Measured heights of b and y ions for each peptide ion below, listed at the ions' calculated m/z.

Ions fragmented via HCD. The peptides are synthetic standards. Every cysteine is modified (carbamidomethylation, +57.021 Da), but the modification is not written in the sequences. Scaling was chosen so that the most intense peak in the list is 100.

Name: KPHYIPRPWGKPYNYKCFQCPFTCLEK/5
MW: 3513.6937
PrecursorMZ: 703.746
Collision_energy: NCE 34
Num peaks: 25
147.1128 23 y1
226.1550 70 b2
276.1554 14 y2
325.6625 2 y5²⁺
363.2139 8 b3
389.2395 13 y3
446.7612 3 b7²⁺
447.7231 26 y7²⁺
526.2772 6 b4
527.7385 7 y8²⁺
540.9648 3 b13³⁺
549.2701 27 y4
616.8380 12 b10²⁺
633.3336 12 b15³⁺
639.3613 13 b5
650.3178 61 y5
676.0319 5 b16³⁺
729.3754 6 b17³⁺
778.3982 6 b18³⁺
797.3862 34 y6
821.0844 4 b19³⁺
894.4390 100 y7
949.4966 10 b15²⁺
1054.4696 17 y8
1182.5282 4 y9

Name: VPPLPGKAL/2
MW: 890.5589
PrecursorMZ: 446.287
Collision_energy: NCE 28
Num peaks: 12
132.1019 7 y1
197.1284 23 b2
203.1390 3 y2
243.1577 1 y5²⁺
294.1812 2 b3
348.2262 5 y7²⁺
396.7525 100 y8²⁺
407.2653 2 b4
485.3082 50 y5
598.3923 4 y6
695.4450 50 y7
792.4978 5 y8

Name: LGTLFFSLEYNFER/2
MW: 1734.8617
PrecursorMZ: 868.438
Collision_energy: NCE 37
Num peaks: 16
171.1128 16 b2
175.1190 38 y1
272.1605 49 b3
304.1616 6 y2
385.2445 2 b4
451.2299 9 y3
532.3130 2 b5
565.2729 12 y4
728.3362 44 y5
857.3788 33 y6
970.4629 29 y7
1057.4949 86 y8
1204.5634 100 y9
1351.6317 70 y10
1464.7158 8 y11
1622.7849 2 y13

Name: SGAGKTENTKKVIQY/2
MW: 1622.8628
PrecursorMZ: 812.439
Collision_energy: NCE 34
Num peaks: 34
145.0608 33 b2
182.0812 18 y1
216.0979 30 b3
273.1194 27 b4
310.1397 61 y2
401.2143 37 b5
423.2238 18 y3
487.7487 3 b10²⁺
502.2620 42 b6
522.2922 3 y4
551.7962 52 b11²⁺
561.8113 2 y9²⁺
601.3304 100 b12²⁺
612.3351 3 y10²⁺
631.3046 31 b7
650.3872 29 y5
657.8724 71 b13²⁺
676.3826 8 y11²⁺
704.8934 12 y12²⁺
721.9017 44 b14²⁺
740.4119 6 y13²⁺
745.3475 18 b8
768.9227 4 y14²⁺
778.4822 10 y6
846.3952 22 b9
879.5298 7 y7
974.4902 35 b10
993.5728 10 y8
1102.5851 26 b11
1122.6154 11 y9
1201.6536 32 b12
1223.6631 22 y10
1314.7375 28 b13
1408.7794 2 y12

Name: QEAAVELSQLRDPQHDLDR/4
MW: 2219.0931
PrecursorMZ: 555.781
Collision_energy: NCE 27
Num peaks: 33
175.1190 11 y1
219.1101 3 y5³⁺
258.1085 10 b2
328.1616 14 y5²⁺
329.1456 4 b3
400.1827 2 b4
403.2299 6 y3
440.7172 100 y7²⁺
493.9148 12 y12³⁺
498.2307 2 y8²⁺
518.2569 8 y4
531.6095 24 y13³⁺
568.2885 1 b15³⁺
574.6237 64 y14³⁺
576.2812 6 y9²⁺
607.6465 71 y15³⁺
628.2937 2 b6
631.3256 25 y16³⁺
632.8233 11 y10²⁺
644.3254 3 b17³⁺
655.0046 24 y17³⁺
670.8439 3 b12²⁺
682.6677 2 b18³⁺
696.8525 11 y11²⁺
698.0188 3 y18³⁺
740.3686 41 y12²⁺
741.3777 11 b7
783.3995 2 b14²⁺
796.9106 25 y13²⁺
861.4319 25 y14²⁺
880.4272 5 y7
910.9661 4 y15²⁺
946.4847 2 y16²⁺

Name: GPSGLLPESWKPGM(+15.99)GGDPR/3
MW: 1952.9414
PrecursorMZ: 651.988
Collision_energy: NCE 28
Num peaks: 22
155.0815 4 b2
175.1190 3 y1
242.1135 5 b3
272.1717 100 y2
299.1350 2 b4
401.6793 1 y8²⁺
412.2191 12 b5
525.3031 20 b6
602.2824 1 y11²⁺
666.8037 1 y12²⁺
715.3301 31 y13²⁺
751.3985 1 b8
771.8721 10 y14²⁺
802.3512 6 y8
828.4141 2 y15²⁺
838.4305 1 b9
841.8958 11 b17²⁺
856.9249 3 y16²⁺
900.4409 4 y17²⁺
930.4462 1 y9
1024.5098 1 b10
1152.6047 1 b11

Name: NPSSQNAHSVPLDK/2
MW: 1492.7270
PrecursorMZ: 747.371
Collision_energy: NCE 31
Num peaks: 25
147.1128 14 y1
212.1030 18 b2
262.1397 28 y2
299.1350 6 b3
375.2238 7 y3
462.2019 3 b9²⁺
472.2766 100 y4
511.7361 2 b10²⁺
514.2256 3 b5
571.3450 7 y5
598.3069 5 y11²⁺
641.8229 12 y12²⁺
658.3770 9 y6
690.3493 38 y13²⁺
699.3057 7 b7
795.4359 12 y7
836.3646 8 b8
866.4730 7 y8
923.3966 11 b9
980.5160 11 y9
1022.4650 22 b10
1108.5746 5 y10
1195.6066 17 y11
1232.6018 3 b12
1282.6385 13 y12